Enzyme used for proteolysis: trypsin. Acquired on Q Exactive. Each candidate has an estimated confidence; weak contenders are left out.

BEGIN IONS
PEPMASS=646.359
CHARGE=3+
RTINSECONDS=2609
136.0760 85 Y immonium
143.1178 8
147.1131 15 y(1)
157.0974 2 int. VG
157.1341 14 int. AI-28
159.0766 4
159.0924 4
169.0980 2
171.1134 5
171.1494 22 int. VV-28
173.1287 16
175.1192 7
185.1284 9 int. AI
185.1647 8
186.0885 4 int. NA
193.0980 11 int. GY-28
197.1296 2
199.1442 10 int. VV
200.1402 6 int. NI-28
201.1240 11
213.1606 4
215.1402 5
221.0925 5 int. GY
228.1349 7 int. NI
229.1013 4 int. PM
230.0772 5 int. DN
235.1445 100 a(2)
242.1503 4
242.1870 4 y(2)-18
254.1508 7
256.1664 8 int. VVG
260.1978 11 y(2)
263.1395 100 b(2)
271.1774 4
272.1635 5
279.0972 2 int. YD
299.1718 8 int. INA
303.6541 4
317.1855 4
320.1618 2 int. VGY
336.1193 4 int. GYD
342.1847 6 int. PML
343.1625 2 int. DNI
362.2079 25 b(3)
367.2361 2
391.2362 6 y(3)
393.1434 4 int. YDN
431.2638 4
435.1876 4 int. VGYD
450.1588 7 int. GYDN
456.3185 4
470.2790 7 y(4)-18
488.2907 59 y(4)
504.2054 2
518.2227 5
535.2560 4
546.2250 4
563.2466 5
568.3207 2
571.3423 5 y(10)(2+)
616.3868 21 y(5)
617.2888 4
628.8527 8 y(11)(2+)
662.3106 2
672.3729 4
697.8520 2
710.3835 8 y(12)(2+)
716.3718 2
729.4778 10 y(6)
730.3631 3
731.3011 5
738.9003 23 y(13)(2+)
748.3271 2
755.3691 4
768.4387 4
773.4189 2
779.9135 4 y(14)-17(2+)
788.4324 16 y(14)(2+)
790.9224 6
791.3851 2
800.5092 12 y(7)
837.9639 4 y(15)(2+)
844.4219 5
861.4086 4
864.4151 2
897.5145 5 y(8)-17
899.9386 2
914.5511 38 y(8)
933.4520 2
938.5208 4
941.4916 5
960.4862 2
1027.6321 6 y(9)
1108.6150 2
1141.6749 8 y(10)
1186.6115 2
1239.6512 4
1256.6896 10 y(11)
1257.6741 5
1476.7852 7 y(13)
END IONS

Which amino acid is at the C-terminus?
K, lysine.

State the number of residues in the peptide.
Its length is 17 residues.

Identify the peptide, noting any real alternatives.
VYVVGYDNINAIKPMLK 99%